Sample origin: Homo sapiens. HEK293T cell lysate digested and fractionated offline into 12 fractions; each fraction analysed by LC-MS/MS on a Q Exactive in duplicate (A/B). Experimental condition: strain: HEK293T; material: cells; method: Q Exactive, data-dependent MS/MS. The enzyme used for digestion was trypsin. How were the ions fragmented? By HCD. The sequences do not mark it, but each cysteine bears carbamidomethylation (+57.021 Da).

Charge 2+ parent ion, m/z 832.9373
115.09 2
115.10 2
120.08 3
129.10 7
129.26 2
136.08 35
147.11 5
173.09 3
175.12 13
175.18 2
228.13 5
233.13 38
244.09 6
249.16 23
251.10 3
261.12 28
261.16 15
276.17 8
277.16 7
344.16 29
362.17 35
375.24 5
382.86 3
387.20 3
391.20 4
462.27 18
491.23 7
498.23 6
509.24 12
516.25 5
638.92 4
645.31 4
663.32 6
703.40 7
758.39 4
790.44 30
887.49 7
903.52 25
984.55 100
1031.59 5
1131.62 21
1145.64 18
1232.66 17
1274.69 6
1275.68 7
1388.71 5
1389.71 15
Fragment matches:
imm. Y 136.08
y7+ 790.44
y8+ 903.52
a2+ 249.16
y4+ 462.27
y10+ 1145.64
b12+ 1389.71
y1+ 175.12
y2+ 276.17
b2+ 277.16
y11+ iso1 1275.68
y6+ 703.40
y11+ 1274.69
y9+ 1031.59
y12+ 1388.71
y3+ 375.24
b3+ 391.20
Ranking: {"YLNENQLSQLSVTR": "high, 99%"}
Calculated mass: 1663.8529 Da
Mass error: +4.3 ppm
Backbone bonds with an ion: 11 of 13
Protein match: SCL-interrupting locus protein (STIL, Q15468)
Organism: Homo sapiens
Order not fixed by the main ion series: Y1-L2, Q9-L10